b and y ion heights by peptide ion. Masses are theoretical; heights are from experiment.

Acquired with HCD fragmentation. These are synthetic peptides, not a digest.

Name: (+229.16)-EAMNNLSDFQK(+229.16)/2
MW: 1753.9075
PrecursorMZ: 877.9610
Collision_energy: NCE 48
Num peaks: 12
359.213 100 b1
376.276 28 y1
430.250 68 b2
504.334 8 y2
561.290 23 b3
651.403 9 y3
675.333 22 b4
766.430 2 y4
789.376 15 b5
853.462 2 y5
902.460 2 b6
1104.519 3 b8

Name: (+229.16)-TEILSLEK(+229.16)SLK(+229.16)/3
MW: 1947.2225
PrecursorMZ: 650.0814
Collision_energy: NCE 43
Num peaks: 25
331.218 37 b1
376.276 72 y1
460.260 100 b2
467.328 22 y4^2
489.360 23 y2
531.850 7 y5^2
573.345 50 b3
576.392 37 y3
588.392 6 y6^2
631.908 16 y7^2
686.429 30 b4
686.926 5 b8^2
688.450 15 y8^2
730.442 8 b9^2
744.992 8 y9^2
773.461 25 b5
786.984 3 b10^2
809.513 6 y10^2
886.545 9 b6
933.650 5 y4
1015.587 11 b7
1062.692 5 y5
1175.776 3 y6
1262.808 5 y7
1375.892 2 y8

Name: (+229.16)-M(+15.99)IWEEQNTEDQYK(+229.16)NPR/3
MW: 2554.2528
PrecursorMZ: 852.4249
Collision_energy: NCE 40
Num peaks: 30
175.119 55 y1
272.172 92 y2
372.240 4 y4^2
377.206 52 b1
386.215 31 y3
453.772 11 y5^2
490.290 22 b2
517.801 100 y6^2
575.314 23 y7^2
639.836 14 y8^2
676.369 11 b3
690.359 10 y9^2
743.473 20 y4
747.381 15 y10^2
805.412 24 b4
811.410 18 y11^2
875.932 13 y12^2
906.536 22 y5
934.454 11 b5
940.453 14 y13^2
1033.492 14 y14^2
1034.594 55 y6
1062.513 7 b6
1090.035 5 y15^2
1149.621 29 y7
1278.664 18 y8
1379.712 15 y9
1493.755 12 y10
1621.813 6 y11
1750.856 7 y12

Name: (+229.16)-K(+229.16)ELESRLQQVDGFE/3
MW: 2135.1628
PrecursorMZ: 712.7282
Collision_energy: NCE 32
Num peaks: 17
148.060 53 y1
294.218 6 b1^2
295.129 37 y2
352.150 6 y3
358.739 28 b2^2
415.281 9 b3^2
467.177 3 y4
479.802 22 b4^2
601.369 9 b6^2
657.911 6 b7^2
721.940 25 b8^2
785.969 41 b9^2
835.504 31 b10^2
893.017 66 b11^2
921.528 100 b12^2
995.062 25 b13^2
1178.580 6 y10

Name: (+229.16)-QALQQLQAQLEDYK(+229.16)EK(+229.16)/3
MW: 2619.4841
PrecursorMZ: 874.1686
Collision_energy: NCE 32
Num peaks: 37
358.229 30 b1
376.276 22 y1
429.266 25 b2
431.792 5 y3^2
505.318 12 y2
513.323 100 y4^2
542.350 30 b3
570.837 21 y5^2
635.358 9 y6^2
670.409 25 b4
691.900 13 y7^2
755.930 10 y8^2
791.448 18 y9^2
798.467 31 b5
855.477 17 y10^2
862.576 7 y3
911.551 23 b6
912.019 15 y11^2
976.049 11 y12^2
1025.640 9 y4
1039.610 13 b7
1040.078 12 y13^2
1058.594 7 b14^2
1096.620 9 y14^2
1110.647 9 b8
1123.115 10 b15^2
1132.139 18 y15^2
1140.667 10 y5
1238.705 6 b9
1269.709 11 y6
1351.790 2 b10
1382.793 7 y7
1480.832 3 b11
1510.852 4 y8
1581.889 5 y9
1595.859 10 b12
1709.947 2 y10

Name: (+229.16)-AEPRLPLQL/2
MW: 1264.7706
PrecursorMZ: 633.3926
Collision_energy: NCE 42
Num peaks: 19
132.102 6 y1
260.160 14 y2
301.207 32 b1
342.206 48 b4^2
373.245 2 y3
398.748 6 b5^2
430.250 100 b2
447.274 8 b6^2
470.297 18 y4
503.816 11 b7^2
527.303 5 b3
567.845 12 b8^2
583.381 6 y5
683.404 5 b4
739.482 1 y6
796.488 1 b5
836.535 87 y7
965.578 5 y8
1006.625 3 b7

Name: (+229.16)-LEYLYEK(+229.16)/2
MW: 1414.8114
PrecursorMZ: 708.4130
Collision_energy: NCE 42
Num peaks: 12
343.254 53 b1
376.276 48 y1
472.297 100 b2
505.318 24 y2
635.360 54 b3
668.382 26 y3
748.444 26 b4
781.466 10 y4
911.508 7 b5
944.529 7 y5
1040.550 4 b6
1073.572 5 y6

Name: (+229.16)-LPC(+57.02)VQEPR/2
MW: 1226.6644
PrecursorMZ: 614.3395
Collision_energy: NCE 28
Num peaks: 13
175.119 6 y1
272.172 100 y2
343.254 74 b1
440.307 1 b2
443.216 8 y7^2
529.273 2 y4
600.338 4 b3
628.341 2 y5
699.406 5 b4
788.372 1 y6
827.465 5 b5
885.425 48 y7
956.507 32 b6

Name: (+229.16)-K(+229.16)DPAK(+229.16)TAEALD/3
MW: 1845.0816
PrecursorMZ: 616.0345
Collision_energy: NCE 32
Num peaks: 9
247.129 2 y2
294.218 2 b1^2
351.731 100 b2^2
435.776 1 b4^2
614.405 1 b5^2
702.455 2 b2
764.969 3 b8^2
800.487 3 b9^2
1144.641 10 y9

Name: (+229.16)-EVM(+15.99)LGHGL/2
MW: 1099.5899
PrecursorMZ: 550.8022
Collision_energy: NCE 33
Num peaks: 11
189.123 4 y2
326.182 49 y3
359.213 8 b1
383.204 14 y4
456.744 100 b6^2
458.281 12 b2
485.255 78 b7^2
496.288 6 y5
605.317 20 b3
718.401 20 b4
775.422 59 b5